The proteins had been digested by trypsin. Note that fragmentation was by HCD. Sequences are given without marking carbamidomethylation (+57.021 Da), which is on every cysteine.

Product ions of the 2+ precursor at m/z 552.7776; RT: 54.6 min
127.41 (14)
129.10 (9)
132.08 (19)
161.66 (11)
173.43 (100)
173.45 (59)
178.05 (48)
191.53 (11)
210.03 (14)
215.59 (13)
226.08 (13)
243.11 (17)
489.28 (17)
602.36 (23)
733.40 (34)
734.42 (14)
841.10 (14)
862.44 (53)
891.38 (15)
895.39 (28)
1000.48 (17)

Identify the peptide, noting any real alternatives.
  NQEMLQSVR 0.99

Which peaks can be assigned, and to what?
m/z 226.08: b2-NH3
m/z 243.11: b2
m/z 489.28: y4
m/z 602.36: y5
m/z 733.40: y6
m/z 862.44: y7

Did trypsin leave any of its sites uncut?
No, none.

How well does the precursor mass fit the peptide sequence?
The m/z calculates to 552.7769, so the error is +1.2 ppm.

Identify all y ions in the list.
y4, y5, y6 and y7.

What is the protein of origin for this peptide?
Coiled-coil domain containing 180 (Ccdc180, J3QNE4), residues 362 to 370.